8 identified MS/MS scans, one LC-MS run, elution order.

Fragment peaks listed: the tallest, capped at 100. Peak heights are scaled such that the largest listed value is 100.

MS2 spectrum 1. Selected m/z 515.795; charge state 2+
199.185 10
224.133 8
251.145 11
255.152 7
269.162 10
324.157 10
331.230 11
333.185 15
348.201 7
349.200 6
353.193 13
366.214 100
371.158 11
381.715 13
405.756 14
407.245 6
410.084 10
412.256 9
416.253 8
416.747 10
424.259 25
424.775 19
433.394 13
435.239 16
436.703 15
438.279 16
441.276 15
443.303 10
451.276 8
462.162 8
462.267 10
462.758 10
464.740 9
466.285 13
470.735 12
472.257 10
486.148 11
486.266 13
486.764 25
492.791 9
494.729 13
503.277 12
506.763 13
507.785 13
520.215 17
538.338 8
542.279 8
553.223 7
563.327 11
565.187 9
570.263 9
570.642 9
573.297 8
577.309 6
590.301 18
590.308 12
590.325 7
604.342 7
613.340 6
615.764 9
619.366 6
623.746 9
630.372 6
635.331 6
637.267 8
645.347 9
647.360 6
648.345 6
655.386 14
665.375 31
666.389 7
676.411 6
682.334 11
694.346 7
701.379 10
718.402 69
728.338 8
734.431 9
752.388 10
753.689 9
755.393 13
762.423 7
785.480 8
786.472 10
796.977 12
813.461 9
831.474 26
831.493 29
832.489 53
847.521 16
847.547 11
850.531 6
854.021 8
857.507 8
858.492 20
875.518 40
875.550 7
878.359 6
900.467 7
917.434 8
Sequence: AQLKSHPIH
P(correct): 99%
Also possible: n/a
Share of listed intensity explained: 39%
Protein's organism: Mus musculus
Assignments: y2 = 269.162; y3 = 366.214; y4 = 503.277; y5 = 590.301; y6 = 718.402; y7 = 831.493; y7++ = 416.253; b4 = 441.276; b6 = 665.375; b6++ = 333.185; b7 = 762.423; b7++ = 381.715; b8 = 875.518; y6-NH3 = 701.379; y7-H2O = 813.461; y7-H2O++ = 407.245; b4-NH3 = 424.259; b6-H2O = 647.360; b6-NH3 = 648.345; b8-H2O = 857.507; b8-NH3 = 858.492; a7 = 734.431; a8 = 847.521; int(KSH) = 353.193; int(SHPI) = 435.239

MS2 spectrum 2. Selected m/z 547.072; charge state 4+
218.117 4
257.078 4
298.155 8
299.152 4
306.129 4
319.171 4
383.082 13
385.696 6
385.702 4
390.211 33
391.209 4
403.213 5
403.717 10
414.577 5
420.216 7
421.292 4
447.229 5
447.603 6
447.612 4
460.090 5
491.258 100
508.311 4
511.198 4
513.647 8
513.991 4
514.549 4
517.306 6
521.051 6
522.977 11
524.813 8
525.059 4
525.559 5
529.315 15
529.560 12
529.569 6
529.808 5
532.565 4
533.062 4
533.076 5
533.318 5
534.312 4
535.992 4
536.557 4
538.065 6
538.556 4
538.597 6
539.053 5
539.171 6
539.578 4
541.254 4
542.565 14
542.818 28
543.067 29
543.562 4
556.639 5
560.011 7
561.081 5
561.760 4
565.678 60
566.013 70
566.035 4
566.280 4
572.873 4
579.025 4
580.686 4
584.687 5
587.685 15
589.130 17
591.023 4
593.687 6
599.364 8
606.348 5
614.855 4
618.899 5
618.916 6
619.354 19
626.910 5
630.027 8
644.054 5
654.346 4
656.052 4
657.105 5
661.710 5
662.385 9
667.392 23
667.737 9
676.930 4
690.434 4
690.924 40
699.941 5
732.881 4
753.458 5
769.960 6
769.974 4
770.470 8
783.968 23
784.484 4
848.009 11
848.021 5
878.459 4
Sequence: GKIERAKLRAKEWKTSGRA
P(correct): 90%
Also possible: n/a
Share of listed intensity explained: 50%
Protein's organism: Mus musculus
Assignments: y4 = 390.211; y5 = 491.258; y6 = 619.354; y7++ = 403.213; y17+++ = 667.392; b12++ = 690.924; b13++ = 783.968; b13+++ = 522.977; b14++ = 848.009; b14+++ = 565.678; b15+++ = 599.364; p-H2O++++ = 542.565; p-NH3++++ = 542.818; p-NH3++++ 13C = 543.067; b14+++ 13C = 566.013

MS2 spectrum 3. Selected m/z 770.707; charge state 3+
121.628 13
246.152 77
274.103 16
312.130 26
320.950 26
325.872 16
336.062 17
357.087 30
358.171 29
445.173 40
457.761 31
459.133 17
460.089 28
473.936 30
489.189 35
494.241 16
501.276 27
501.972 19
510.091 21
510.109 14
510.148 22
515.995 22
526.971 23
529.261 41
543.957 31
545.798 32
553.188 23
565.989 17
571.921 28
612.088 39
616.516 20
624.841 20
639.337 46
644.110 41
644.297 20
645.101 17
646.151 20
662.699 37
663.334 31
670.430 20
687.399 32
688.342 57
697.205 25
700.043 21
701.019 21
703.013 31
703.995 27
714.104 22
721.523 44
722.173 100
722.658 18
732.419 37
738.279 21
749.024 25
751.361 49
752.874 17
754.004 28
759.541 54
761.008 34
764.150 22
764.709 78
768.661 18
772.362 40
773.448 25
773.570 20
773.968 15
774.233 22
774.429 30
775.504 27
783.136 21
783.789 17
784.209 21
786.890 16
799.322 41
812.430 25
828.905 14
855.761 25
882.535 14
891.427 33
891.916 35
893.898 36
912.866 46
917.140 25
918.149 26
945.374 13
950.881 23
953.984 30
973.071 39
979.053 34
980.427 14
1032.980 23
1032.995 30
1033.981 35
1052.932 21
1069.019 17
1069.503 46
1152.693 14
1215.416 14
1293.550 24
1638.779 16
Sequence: SSRRISQVSSGETEYNPGEAR
P(correct): 90%
Also possible: n/a
Share of listed intensity explained: 14%
Protein's organism: Mus musculus
Assignments: y2 = 246.152; b6 = 687.399; b8++ = 457.761; b9++ = 501.276; b13++ = 688.342; b14++ = 752.874; b16++ = 891.427; b19++ = 1032.980; y3-NH3 = 358.171; p-H2O+++ = 764.709

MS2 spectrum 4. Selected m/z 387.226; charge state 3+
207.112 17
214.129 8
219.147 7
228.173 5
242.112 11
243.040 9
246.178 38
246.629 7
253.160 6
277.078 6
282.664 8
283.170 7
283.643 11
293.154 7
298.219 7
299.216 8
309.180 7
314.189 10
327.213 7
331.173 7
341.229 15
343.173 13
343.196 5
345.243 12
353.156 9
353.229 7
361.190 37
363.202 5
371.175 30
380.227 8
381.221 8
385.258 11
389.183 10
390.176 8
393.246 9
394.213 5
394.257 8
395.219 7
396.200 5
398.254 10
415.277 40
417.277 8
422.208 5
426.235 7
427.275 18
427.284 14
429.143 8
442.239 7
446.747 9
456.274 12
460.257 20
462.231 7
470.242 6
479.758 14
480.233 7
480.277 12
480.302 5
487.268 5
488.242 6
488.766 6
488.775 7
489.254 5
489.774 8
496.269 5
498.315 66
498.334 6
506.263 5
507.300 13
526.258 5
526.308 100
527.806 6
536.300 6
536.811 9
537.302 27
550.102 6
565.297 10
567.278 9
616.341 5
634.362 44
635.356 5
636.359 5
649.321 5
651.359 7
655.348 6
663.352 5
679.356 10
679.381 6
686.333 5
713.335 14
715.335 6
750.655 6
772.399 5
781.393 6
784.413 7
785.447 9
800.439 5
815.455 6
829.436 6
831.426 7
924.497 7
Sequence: AIRGQPGSFVK
P(correct): 99%
Also possible: n/a
Share of listed intensity explained: 35%
Protein's organism: Mus musculus
Assignments: y2 = 246.178; y3 = 393.246; y4 = 480.277; y5 = 537.302; y6 = 634.362; b3 = 341.229; b4 = 398.254; b5 = 526.308; y6-H2O = 616.341; y9-NH3++ = 479.758; y10-NH3++ = 536.300; b7-NH3 = 663.352; a5 = 498.315; p-H2O+++ = 381.221; int(PGS) = 242.112; int(IRG) = 327.213; int(PGSF) = 389.183

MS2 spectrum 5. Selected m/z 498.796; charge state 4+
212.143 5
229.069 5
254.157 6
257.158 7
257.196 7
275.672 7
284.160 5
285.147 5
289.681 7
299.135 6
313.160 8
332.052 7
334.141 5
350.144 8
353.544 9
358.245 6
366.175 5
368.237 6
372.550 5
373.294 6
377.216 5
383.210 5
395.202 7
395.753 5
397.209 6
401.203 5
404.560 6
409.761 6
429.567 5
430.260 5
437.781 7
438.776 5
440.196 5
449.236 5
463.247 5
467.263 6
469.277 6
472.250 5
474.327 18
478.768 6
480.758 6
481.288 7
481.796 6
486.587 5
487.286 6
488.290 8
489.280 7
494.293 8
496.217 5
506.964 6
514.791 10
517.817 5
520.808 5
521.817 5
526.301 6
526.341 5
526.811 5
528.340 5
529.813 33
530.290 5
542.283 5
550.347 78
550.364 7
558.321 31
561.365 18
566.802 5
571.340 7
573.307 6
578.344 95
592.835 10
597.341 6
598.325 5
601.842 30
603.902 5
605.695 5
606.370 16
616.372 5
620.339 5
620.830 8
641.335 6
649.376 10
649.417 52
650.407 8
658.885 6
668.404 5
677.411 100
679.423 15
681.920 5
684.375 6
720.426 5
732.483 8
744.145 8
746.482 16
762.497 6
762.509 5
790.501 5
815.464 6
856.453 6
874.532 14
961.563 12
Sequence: AGPRPVVLSGPSGAGKSTLLK
P(correct): 99%
Also possible: n/a
Share of listed intensity explained: 55%
Protein's organism: Mus musculus
Assignments: y4 = 474.327; y5 = 561.365; y7 = 746.482; y9 = 874.532; y10 = 961.563; y10++ = 481.288; y11++ = 529.813; y11+++ = 353.544; y12++ = 558.321; y12+++ = 372.550; y13++ = 601.842; b6 = 578.344; b7 = 677.411; b8 = 790.501; b8++ = 395.753; y11-H2O++ = 520.808; y13-H2O++ = 592.835; y14-H2O++ = 649.376; b9-H2O++ = 430.260; a6 = 550.347; a7 = 649.417; a8 = 762.497; p-H2O++++ = 494.293; int(GPSG) = 299.135

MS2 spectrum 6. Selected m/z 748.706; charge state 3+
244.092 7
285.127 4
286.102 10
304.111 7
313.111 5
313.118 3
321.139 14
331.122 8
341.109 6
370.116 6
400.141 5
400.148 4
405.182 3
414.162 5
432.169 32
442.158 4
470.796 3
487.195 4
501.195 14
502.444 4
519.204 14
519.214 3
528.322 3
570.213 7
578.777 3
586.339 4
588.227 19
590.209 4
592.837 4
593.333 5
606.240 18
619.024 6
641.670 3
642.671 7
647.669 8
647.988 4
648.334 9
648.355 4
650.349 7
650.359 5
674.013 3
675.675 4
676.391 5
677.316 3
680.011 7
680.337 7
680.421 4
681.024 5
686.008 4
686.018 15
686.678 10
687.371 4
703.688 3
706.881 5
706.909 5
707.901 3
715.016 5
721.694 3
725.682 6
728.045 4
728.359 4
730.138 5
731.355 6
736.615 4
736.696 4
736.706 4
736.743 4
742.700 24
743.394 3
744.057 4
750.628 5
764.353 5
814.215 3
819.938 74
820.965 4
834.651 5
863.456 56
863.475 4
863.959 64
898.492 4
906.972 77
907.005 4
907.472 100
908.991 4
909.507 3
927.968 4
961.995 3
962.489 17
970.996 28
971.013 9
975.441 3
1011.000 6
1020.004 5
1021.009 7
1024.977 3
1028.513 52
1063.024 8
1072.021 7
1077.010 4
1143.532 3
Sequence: TSDQSSPEIDEDRIPNSLLK
P(correct): 99%
Also possible: n/a
Share of listed intensity explained: 67%
Protein's organism: Mus musculus
Assignments: y8++ = 470.796; y9++ = 528.322; y10++ = 592.837; y11++ = 650.349; y12++ = 706.881; y14++ = 819.938; y15++ = 863.456; y16++ = 906.972; y17++ = 970.996; y17+++ = 647.669; y18++ = 1028.513; y18+++ = 686.008; y19++ = 1072.021; b3 = 304.111; b4 = 432.169; b5 = 519.204; b6 = 606.240; y17-H2O++ = 961.995; y17-NH3++ = 962.489; y18-NH3++ = 1020.004; y19-H2O++ = 1063.024; b3-H2O = 286.102; b4-H2O = 414.162; b5-H2O = 501.195; b6-H2O = 588.227; p-H2O+++ = 742.700; int(DQ) = 244.092; int(SDQ) = 331.122; y10++ 13C = 593.333; y15++ 13C = 863.959; y16++ 13C = 907.472

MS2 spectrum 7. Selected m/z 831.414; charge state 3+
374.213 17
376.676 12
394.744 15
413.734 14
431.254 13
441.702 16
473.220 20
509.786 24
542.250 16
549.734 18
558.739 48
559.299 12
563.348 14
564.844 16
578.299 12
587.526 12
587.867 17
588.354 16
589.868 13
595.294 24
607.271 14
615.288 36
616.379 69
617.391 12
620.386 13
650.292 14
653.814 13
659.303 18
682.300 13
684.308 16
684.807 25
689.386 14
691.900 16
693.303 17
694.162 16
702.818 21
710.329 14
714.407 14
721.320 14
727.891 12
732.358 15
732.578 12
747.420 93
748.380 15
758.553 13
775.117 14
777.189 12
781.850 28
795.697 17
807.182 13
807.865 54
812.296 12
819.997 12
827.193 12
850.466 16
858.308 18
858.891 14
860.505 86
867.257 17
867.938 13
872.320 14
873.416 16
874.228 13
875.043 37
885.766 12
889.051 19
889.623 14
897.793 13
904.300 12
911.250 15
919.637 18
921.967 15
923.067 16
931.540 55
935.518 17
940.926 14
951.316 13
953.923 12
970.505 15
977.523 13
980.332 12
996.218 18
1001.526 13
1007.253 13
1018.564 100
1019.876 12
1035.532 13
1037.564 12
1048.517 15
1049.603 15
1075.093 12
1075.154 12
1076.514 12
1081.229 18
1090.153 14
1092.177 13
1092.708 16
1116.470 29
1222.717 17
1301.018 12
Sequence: QRYFDSFGDLSSASAIMGNAKVK
P(correct): 90%
Also possible: n/a
Share of listed intensity explained: 37%
Assignments: y6 = 616.379; y7 = 747.420; y7++ = 374.213; y8 = 860.505; y9 = 931.540; y10 = 1018.564; y10++ = 509.786; b4 = 595.294; b5 = 710.329; b9 = 1116.470; b9++ = 558.739; b10++ = 615.288; b16++ = 873.416; y10-NH3 = 1001.526; b5-NH3 = 693.303; b9-H2O++ = 549.734; b11-NH3++ = 650.292; b15-H2O++ = 807.865

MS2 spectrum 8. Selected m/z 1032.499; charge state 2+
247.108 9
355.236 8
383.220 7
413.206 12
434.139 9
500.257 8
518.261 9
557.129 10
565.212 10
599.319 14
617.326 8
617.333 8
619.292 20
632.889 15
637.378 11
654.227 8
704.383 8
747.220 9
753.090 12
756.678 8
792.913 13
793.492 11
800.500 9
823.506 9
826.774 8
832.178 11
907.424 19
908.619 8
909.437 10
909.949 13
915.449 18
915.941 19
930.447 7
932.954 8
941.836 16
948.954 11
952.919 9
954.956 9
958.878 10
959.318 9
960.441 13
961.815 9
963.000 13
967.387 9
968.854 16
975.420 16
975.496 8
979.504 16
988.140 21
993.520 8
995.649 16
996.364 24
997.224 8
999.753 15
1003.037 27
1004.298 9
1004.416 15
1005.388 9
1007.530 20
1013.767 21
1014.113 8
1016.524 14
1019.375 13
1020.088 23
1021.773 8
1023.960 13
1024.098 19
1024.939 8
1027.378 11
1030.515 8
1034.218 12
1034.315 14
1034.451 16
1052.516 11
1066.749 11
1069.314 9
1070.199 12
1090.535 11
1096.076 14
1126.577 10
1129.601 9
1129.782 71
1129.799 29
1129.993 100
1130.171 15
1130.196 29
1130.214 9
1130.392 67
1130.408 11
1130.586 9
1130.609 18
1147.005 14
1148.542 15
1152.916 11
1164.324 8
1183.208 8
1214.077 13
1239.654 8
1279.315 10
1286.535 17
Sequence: SFPSVVSSDQGPRTPFQPM
P(correct): 90%
Also possible: n/a
Share of listed intensity explained: 8%
Protein's organism: Mus musculus
Assignments: y2 = 247.108; y5 = 619.292; y9 = 1030.515; y17++ = 915.449; b5 = 518.261; b6 = 617.326; b17++ = 909.437; b5-H2O = 500.257; b6-H2O = 599.319; b18-H2O++ = 948.954

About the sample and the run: The analysed material came from Mus musculus. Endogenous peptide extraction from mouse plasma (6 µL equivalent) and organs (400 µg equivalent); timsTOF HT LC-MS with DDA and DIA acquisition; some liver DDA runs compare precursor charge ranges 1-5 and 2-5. Conditions of this sample: material: kidney; extract: endogenous peptide extract. Sample preparation did not include digestion with a protease. Data were collected on timsTOF HT.